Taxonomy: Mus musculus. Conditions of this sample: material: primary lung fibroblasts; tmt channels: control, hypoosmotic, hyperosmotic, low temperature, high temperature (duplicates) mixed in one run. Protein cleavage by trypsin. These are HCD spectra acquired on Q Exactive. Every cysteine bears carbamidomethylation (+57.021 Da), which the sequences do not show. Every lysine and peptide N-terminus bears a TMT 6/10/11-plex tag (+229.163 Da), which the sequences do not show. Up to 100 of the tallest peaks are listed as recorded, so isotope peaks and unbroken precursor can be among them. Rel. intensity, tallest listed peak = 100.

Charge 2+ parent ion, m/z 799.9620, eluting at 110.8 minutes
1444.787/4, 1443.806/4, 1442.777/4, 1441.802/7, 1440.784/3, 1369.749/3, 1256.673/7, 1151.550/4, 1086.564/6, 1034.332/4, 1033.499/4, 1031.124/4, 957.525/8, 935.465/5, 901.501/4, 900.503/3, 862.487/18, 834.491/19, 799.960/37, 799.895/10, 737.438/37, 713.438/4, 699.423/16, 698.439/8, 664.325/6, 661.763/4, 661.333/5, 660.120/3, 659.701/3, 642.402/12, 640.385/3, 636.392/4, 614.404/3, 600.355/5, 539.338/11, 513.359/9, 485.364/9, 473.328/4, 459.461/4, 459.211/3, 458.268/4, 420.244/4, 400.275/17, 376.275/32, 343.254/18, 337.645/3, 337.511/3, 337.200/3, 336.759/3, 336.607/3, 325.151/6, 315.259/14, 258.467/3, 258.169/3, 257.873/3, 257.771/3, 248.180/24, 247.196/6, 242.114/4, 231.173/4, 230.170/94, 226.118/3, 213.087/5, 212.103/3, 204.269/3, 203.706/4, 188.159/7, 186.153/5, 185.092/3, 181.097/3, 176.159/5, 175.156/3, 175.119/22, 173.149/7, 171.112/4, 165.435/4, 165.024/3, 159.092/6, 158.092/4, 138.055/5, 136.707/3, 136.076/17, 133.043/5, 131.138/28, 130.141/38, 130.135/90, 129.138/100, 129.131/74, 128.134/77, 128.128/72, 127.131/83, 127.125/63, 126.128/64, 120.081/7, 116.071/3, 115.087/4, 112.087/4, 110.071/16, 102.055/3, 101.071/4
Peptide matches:
- LGIEGYPTYK (99%)
Mods: only the fixed ones
Calculated monoisotopic mass: 1597.9121 Da
Precursor mass error: -1.7 ppm
Share of listed intensity explained: 76%
Backbone bonds with an ion: 9 of 9
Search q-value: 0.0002
Source protein: BTB/POZ domain-containing protein 10 (Btbd10, Q80X66)
Location: 369-378
Protein's organism: Mus musculus
Stretches of unproven order: none
Annotation:
* 376.275 = y1+
* 539.338 = y2+
* 640.385 = y3+
* 737.438 = y4+
* 900.503 = y5+
* 957.525 = y6+
* 1086.564 = y7+
* 1256.673 = y9+
* 343.254 = b1+
* 400.275 = b2+
* 513.359 = b3+
* 642.402 = b4+
* 699.423 = b5+
* 862.487 = b6+
* 315.259 = a1+
* 485.364 = a3+
* 614.404 = a4+
* 834.491 = a6+
* 799.960 = precursor++
* 102.055 = immonium E
* 136.076 = immonium Y
* 230.170 = whole tag
* 126.128 = reporter
* 127.125 = reporter
* 127.131 = reporter
* 128.128 = reporter
* 128.134 = reporter
* 129.131 = reporter
* 129.138 = reporter
* 130.135 = reporter
* 130.141 = reporter
* 131.138 = reporter
* 231.173 = whole tag iso1